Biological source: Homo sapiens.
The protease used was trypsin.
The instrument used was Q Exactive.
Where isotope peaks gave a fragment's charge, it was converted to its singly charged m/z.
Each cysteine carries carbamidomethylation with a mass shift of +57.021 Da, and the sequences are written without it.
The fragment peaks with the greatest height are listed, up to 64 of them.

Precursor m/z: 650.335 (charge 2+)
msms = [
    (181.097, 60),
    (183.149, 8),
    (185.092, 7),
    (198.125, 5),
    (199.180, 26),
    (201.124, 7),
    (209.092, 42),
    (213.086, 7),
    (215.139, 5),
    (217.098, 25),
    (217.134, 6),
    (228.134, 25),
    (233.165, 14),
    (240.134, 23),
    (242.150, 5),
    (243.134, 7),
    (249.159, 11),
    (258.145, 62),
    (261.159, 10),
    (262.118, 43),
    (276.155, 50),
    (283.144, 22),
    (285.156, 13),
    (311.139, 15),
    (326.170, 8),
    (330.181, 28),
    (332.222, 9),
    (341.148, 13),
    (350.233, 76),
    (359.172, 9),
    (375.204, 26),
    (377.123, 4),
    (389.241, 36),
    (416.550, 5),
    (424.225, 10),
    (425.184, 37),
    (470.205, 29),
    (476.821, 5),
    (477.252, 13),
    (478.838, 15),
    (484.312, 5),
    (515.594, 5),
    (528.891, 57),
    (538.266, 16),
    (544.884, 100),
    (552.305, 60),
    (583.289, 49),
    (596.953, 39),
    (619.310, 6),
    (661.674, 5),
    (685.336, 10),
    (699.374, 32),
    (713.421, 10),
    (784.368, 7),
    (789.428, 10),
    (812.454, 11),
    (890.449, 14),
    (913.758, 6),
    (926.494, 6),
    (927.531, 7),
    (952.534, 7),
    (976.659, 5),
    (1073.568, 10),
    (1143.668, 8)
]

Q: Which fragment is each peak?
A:
m/z 276.16: y2
m/z 389.24: y3
m/z 552.31: y4
m/z 699.37: y5
m/z 812.45: y6
m/z 926.49: y7
m/z 1073.57: y8
m/z 258.15: y2-H2O
m/z 209.09: b2-H2O
m/z 470.21: b4-H2O
m/z 583.29: b5-H2O
m/z 359.17: internal-PFN
m/z 375.20: internal-FNL
m/z 424.23: internal-LFY
m/z 538.27: internal-NLFY

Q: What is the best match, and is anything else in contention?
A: EPFNLFYIEK - 0.99

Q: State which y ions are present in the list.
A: y2, y3, y4, y5, y6, y7 and y8.